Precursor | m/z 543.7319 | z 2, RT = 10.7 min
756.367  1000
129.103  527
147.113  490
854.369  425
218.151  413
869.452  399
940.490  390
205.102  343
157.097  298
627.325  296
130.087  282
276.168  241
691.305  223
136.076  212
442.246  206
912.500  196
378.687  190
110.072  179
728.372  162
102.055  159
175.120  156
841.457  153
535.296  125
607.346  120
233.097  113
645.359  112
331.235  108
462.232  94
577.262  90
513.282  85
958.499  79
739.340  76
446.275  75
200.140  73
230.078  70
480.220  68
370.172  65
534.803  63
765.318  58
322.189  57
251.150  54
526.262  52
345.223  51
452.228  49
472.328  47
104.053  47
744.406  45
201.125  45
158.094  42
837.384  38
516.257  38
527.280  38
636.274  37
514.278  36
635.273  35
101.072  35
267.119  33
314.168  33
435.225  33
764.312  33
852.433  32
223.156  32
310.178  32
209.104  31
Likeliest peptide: TMYNDADTR (99%)
Modifications: none
Intensity explained: 21%
Cleavages seen: 6 of 8
Measured neutral mass: 1085.449 Da
Residues whose order the peaks leave open: T1-M2, A6-D7
Fragment ions: 104.053 -> immonium M, 136.076 -> immonium Y, 158.094 -> y(1)-17, 175.120 -> y(1), 205.102 -> a(2), 233.097 -> b(2), 276.168 -> y(2), 462.232 -> y(4), 577.262 -> y(5), 691.305 -> y(6), 854.369 -> y(7)
Likely interfering peptide: RIGDANELAK, charge 2, m/z 543.80; its peaks: 147.113 -> y(1), 218.151 -> y(2), 331.235 -> y(3), 442.246 -> b(4), 513.282 -> b(5), 627.325 -> b(6), 645.359 -> y(6), 756.367 -> b(7), 869.452 -> b(8), 940.490 -> b(9)

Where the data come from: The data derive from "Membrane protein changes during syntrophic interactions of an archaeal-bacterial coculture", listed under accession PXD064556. The study covers Nitratidesulfovibrio vulgaris str. Hildenborough and Methanococcus maripaludis S2. The sample: material: whole cells; medium: CCMA medium, anaerobic, 37 °C; time: stationary phase. The enzyme used for digestion was trypsin. Fragmentation: HCD; instrument: Orbitrap Exploris 480.